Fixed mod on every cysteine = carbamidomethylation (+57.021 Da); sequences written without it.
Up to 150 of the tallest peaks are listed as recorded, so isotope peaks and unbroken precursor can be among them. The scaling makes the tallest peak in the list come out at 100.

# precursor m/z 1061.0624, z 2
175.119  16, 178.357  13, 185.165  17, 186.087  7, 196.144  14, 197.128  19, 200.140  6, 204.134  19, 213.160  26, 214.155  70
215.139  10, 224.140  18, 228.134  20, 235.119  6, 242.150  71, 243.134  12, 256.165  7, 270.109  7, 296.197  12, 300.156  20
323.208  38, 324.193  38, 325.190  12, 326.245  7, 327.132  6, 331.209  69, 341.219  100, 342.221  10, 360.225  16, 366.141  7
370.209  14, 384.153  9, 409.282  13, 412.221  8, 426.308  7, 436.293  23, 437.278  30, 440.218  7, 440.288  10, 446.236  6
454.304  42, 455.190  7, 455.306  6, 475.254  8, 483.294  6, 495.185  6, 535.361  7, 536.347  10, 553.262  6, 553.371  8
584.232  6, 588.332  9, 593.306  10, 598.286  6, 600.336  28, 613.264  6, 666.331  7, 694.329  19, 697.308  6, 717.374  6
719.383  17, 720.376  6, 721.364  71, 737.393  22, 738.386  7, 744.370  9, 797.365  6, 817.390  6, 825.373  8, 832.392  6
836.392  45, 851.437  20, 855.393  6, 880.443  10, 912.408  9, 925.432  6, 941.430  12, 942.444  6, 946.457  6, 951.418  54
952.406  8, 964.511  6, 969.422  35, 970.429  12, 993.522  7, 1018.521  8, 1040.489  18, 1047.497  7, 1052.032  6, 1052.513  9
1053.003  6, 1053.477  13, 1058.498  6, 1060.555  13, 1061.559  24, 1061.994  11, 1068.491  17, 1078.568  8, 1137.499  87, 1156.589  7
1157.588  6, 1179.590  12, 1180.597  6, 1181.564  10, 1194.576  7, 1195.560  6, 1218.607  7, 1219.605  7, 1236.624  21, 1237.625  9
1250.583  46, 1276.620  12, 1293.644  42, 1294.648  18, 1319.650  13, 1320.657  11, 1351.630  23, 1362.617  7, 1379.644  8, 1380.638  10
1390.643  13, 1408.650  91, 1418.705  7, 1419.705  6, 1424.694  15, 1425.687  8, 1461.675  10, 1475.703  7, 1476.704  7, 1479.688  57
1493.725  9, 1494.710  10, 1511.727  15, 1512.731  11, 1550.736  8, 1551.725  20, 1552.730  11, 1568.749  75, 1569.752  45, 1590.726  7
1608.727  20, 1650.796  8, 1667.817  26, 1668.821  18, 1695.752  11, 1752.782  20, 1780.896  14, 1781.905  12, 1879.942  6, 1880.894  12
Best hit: QIVLVGSMGGTNINHPLNSIG [high]
Mods: none; Theoretical neutral mass: 2120.1048 Da; Matched intensity: 43%; Bond coverage: 12 of 20; Specificity: one end was not made by the enzyme; Stretches of unproven order: Q1-I2, G10-T11, N12-I13, P16-G21
Fragment matches:
- y6, 600.336
- y7, 737.393
- y8, 851.437
- y10, 1078.568
- y12, 1236.624
- y13, 1293.644
- y14, 1424.694
- y15, 1511.727
- y16, 1568.749
- y17, 1667.817
- y18, 1780.896
- b2, 242.150
- b3, 341.219
- b4, 454.304
- b5, 553.371
- y7-18, 719.383
- y12-17, 1219.605
- y13-17, 1276.620
- y15-18, 1493.725
- y15-17, 1494.710
- y16-18, 1550.736
- y16-17, 1551.725
- y17-17, 1650.796
- b2-18, 224.140
- b3-18, 323.208
- b3-17, 324.193
- b4-18, 436.293
- b4-17, 437.278
- b5-18, 535.361
- b5-17, 536.347
- a2, 214.155
- a4, 426.308
- internal-IV-28, 185.165
- internal-NI-28, 200.140
- internal-IV, 213.160
- internal-NI, 228.134
- internal-HP, 235.119
- internal-PLN, 325.190
- internal-IVL, 326.245
- internal-PLNS, 412.221
- b3 13C, 342.221
- b4 13C, 455.306
- y12 13C, 1237.625
- y13 13C, 1294.648
- y14 13C, 1425.687
- y15 13C, 1512.731
- y16-17 13C, 1552.730
- y16 13C, 1569.752
- y17 13C, 1668.821
- y18 13C, 1781.905

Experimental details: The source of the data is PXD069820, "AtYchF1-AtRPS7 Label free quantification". Species of origin: Arabidopsis thaliana. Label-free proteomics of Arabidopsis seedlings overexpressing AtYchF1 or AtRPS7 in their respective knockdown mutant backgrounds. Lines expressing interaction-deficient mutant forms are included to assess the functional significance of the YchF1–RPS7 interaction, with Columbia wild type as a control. Recorded for this sample: material: whole seedlings; time: 11 days old. Proteolytic enzyme: trypsin. Acquired on Orbitrap Fusion Lumos with HCD.